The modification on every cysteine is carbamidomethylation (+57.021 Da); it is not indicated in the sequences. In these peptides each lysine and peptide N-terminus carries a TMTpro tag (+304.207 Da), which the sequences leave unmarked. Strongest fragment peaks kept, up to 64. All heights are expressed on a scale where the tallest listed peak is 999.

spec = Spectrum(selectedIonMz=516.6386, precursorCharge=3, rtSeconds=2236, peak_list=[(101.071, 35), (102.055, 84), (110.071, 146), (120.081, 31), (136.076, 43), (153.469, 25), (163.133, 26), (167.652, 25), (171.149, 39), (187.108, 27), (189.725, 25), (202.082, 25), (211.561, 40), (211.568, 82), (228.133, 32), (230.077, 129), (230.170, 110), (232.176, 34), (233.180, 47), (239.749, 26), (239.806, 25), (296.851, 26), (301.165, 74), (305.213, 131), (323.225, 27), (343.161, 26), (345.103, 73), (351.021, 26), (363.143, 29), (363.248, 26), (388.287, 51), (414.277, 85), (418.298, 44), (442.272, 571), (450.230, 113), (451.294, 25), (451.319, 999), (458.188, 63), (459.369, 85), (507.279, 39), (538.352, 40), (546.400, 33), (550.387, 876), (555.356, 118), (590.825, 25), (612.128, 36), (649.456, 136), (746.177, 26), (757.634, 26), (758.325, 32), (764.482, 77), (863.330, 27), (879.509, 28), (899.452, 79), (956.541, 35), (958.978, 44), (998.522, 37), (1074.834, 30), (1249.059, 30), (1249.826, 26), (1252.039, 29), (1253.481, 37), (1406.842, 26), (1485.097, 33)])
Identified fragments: 451.319 [y_1 +K]; 550.387 [y_2 +V]; 649.456 [y_3 +V]; 764.482 [y_4 +D]; 879.509 [y_5 +D]; 442.272 [b_1 +H]; 555.356 [b_2 +L]; 899.452 [b_5 +NDD]; 450.230 [b_5²⁺]; 998.522 [b_6 +V]; 414.277 [a_1]; 202.082 [int. ND-CO]; 228.133 [int. LN]; 230.077 [int. ND]; 343.161 [int. LND]; 345.103 [int. NDD]; 458.188 [int. LNDD]; 110.071 [imm H]; 305.213 [tag ion]
Best hit: HLNDDVVK 99%
Mods: only the fixed ones
Molecular formula: C56[13C]14H116N14[15N]4O20
Precursor error: -1.6 ppm
Intensity explained: 69%
Backbone bonds with an ion: 7 of 7
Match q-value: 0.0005
Protein's organism: Homo sapiens
Precursor neutral mass: 1546.894 Da

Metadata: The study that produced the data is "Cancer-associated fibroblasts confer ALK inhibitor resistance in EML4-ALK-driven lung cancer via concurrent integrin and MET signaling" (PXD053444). The sample was sourced from Homo sapiens. Conditions of this sample: run type: fraction series; extract: whole proteome (no phospho-enrichment); tmt channels: vehicle (DMSO) or ALK inhibitor (AL1), monoculture or coculture with fibroblasts, 4 replicates each; fraction: 11. The proteins underwent trypsin digestion. Fragmentation: HCD; instrument: Q Exactive.